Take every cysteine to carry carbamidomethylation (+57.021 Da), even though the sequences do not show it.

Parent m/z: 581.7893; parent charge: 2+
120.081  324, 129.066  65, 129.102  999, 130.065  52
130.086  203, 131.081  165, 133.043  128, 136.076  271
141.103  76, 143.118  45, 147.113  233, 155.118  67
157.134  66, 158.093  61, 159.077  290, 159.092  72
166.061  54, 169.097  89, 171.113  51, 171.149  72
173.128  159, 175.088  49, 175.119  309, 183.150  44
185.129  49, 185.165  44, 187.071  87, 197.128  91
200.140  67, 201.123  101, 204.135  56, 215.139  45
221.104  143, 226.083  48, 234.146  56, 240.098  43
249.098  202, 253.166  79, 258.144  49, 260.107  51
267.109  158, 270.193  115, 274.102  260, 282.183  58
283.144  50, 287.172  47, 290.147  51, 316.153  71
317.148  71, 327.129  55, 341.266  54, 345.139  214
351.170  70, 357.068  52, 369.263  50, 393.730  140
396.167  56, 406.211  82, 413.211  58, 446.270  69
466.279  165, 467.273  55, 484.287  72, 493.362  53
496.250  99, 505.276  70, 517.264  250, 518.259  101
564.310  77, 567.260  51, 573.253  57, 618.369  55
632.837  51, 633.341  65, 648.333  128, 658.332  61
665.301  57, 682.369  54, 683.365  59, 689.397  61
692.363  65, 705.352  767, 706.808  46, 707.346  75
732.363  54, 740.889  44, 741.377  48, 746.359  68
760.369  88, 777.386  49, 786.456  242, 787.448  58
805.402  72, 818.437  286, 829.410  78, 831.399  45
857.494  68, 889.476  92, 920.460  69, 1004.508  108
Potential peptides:
#1 SADAIGSDALSR | 99%
Precursor mass error: +1.3 ppm
Explained intensity: 27%
Cleavages seen: 7 of 11
Fragment matches:
131.081  a2
158.093  y1-NH3
159.077  b2
175.119  y1
258.144  int(IGS)
274.102  b3
316.153  y6-NH3++
327.129  b4-H2O
345.139  b4
446.270  y4
648.333  y6
705.352  y7
818.437  y8
889.476  y9
1004.508  y10
Another precursor seems to contribute: KCTDLAAKAPAIVCVK, charge 3, m/z 582.32; its peaks: y1 147.113, y3 406.211, y5 618.369, y6 689.397, b7 760.369, y7 786.456, y8 857.494

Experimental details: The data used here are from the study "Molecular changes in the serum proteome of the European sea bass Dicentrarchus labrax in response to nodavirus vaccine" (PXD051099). The sample was prepared from Dicentrarchus labrax. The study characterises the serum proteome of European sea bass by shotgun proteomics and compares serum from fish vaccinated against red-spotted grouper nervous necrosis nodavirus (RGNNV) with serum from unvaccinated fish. Sample details: material: blood serum. Enzymatic digestion was performed using trypsin. Recorded on Orbitrap Exploris 480.